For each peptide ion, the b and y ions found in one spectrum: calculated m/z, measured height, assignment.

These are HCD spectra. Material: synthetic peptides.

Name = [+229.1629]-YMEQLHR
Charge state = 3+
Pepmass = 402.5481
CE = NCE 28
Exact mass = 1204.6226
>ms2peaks
- 156.593/210 "y2^2"
- 175.119/509 "y1"
- 213.135/120 "y3^2"
- 277.164/30 "y4^2"
- 312.178/959 "y2"
- 393.234/999 "b1"
- 407.205/10 "y6^2"
- 425.262/889 "y3"
- 516.263/10 "b6^2"
- 524.274/999 "b2"
- 553.320/340 "y4"
- 653.317/819 "b3"
- 682.363/120 "y5"
- 781.375/340 "b4"
- 813.404/30 "y6"
- 894.459/60 "b5"
//

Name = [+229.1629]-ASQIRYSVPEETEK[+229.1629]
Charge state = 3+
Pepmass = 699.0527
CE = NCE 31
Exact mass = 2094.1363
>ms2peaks
- 376.276/333 "y1"
- 481.256/666 "y6^2"
- 567.827/333 "b8^2"
- 606.366/333 "y3"
- 680.875/333 "b10^2"
- 735.409/333 "y4"
- 961.504/999 "y6"
//

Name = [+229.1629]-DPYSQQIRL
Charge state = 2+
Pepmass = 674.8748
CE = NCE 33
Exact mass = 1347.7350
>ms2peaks
- 288.203/30 "y2"
- 345.197/999 "b1"
- 401.287/20 "y3"
- 442.250/20 "b2"
- 502.780/30 "y8^2"
- 529.346/20 "y4"
- 605.313/120 "b3"
- 609.327/210 "b8^2"
- 657.404/30 "y5"
- 692.345/80 "b4"
- 744.436/50 "y6"
- 820.404/80 "b5"
- 907.500/30 "y7"
- 948.462/100 "b6"
- 1004.552/769 "y8"
- 1061.547/40 "b7"
//

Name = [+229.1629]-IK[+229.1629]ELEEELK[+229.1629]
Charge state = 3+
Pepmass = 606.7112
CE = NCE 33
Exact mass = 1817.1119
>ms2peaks
- 343.254/200 "b1"
- 350.760/170 "b2^2"
- 376.276/460 "y1"
- 415.281/999 "b3^2"
- 471.823/569 "b4^2"
- 489.360/460 "y2"
- 536.344/949 "b5^2"
- 600.866/659 "b6^2"
- 618.402/350 "y3"
- 665.387/819 "b7^2"
- 721.929/270 "b8^2"
- 738.440/330 "y8^2"
- 747.445/410 "y4"
- 876.488/230 "y5"
- 989.572/140 "y6"
- 1118.614/40 "y7"
- 1200.724/20 "b6"
- 1329.767/30 "b7"
//

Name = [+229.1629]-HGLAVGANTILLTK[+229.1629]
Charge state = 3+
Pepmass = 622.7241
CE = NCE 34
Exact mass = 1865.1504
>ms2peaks
- 269.171/29 "b3^2"
- 304.690/130 "b4^2"
- 354.224/87 "b5^2"
- 367.229/58 "b1"
- 376.276/507 "y1"
- 382.734/376 "b6^2"
- 418.253/246 "b7^2"
- 424.251/43 "b2"
- 459.315/29 "y6^2"
- 475.274/434 "b8^2"
- 477.323/999 "y2"
- 525.798/912 "b9^2"
- 537.335/130 "b3"
- 582.340/87 "b10^2"
- 590.407/898 "y3"
- 608.372/348 "b4"
- 638.882/58 "b11^2"
- 703.492/999 "y4"
- 707.440/319 "b5"
- 764.462/145 "b6"
- 816.576/130 "y5"
- 835.499/203 "b7"
- 917.623/29 "y6"
- 949.542/72 "b8"
- 1050.589/58 "b9"
- 1163.673/14 "b10"
//

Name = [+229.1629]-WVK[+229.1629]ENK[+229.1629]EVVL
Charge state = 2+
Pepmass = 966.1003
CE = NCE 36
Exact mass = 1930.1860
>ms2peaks
- 231.170/40 "y2"
- 416.250/210 "b1"
- 515.318/130 "b2"
- 708.945/50 "y8^2"
- 736.963/170 "b6^2"
- 758.479/90 "y9^2"
- 801.485/999 "b7^2"
- 816.539/50 "y5"
- 851.019/709 "b8^2"
- 872.576/110 "b3"
- 900.553/420 "b9^2"
- 930.582/110 "y6"
- 1001.618/100 "b4"
- 1059.625/40 "y7"
- 1115.661/80 "b5"
- 1416.883/90 "y8"
- 1515.951/100 "y9"
//

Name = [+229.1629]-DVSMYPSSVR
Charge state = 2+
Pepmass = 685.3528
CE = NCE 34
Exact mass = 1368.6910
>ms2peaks
- 175.119/889 "y1"
- 274.187/80 "y2"
- 345.197/999 "b1"
- 361.219/70 "y3"
- 444.266/310 "b2"
- 531.298/290 "b3"
- 545.304/300 "y5"
- 662.338/639 "b4"
- 708.367/150 "y6"
- 825.401/569 "b5"
- 839.408/40 "y7"
- 926.440/150 "y8"
- 1009.486/70 "b7"
- 1025.508/180 "y9"
- 1096.518/60 "b8"
- 1195.587/60 "b9"
//

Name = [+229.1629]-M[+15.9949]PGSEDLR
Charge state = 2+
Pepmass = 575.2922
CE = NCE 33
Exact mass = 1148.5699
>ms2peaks
- 175.119/59 "y1"
- 288.203/999 "y2"
- 377.206/98 "b1"
- 403.230/20 "y3"
- 773.379/59 "y7"
- 862.381/137 "b6"
//

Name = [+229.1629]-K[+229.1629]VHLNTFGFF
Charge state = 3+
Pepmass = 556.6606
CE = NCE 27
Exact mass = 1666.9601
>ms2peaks
- 166.086/410 "y1"
- 313.155/160 "y2"
- 370.176/20 "y3"
- 412.281/70 "b3^2"
- 468.823/60 "b4^2"
- 525.845/120 "b5^2"
- 576.369/180 "b6^2"
- 649.903/150 "b7^2"
- 678.414/999 "b8^2"
- 751.948/230 "b9^2"
//

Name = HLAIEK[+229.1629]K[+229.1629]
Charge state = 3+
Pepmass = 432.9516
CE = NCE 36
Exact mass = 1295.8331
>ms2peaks
- 251.150/350 "b2"
- 322.187/30 "b3"
- 367.270/100 "y2^2"
- 376.276/140 "y1"
- 431.792/120 "y3^2"
- 488.334/210 "y4^2"
- 523.852/999 "y5^2"
- 580.394/509 "y6^2"
- 862.576/20 "y3"
//

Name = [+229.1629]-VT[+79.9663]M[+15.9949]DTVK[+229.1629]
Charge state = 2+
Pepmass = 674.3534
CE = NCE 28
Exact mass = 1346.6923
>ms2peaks
- 329.239/599 "b1"
- 376.276/899 "y1"
- 475.344/210 "y2"
- 510.253/659 "b2"
- 576.392/999 "y3"
- 691.419/280 "y4"
- 772.315/400 "b4"
- 838.454/799 "y5"
- 972.431/90 "b6"
- 1019.468/70 "y6"
//

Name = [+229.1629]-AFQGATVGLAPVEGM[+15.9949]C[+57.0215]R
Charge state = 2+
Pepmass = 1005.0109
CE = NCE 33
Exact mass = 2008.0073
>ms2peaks
- 175.119/230 "y1"
- 301.207/999 "b1"
- 335.150/150 "y2"
- 448.276/739 "b2"
- 482.185/10 "y3"
- 539.206/300 "y4"
- 576.334/679 "b3"
- 633.356/320 "b4"
- 668.249/50 "y5"
- 704.393/430 "b5"
- 767.317/10 "y6"
- 805.441/500 "b6"
- 864.370/220 "y7"
- 904.509/430 "b7"
- 935.407/120 "y8"
- 961.530/350 "b8"
- 1048.491/40 "y9"
- 1074.615/370 "b9"
- 1105.513/170 "y10"
- 1145.652/450 "b10"
- 1204.581/50 "y11"
- 1305.629/50 "y12"
- 1341.773/40 "b12"
- 1376.666/20 "y13"
- 1433.688/60 "y14"
- 1470.815/80 "b13"
- 1561.746/20 "y15"
//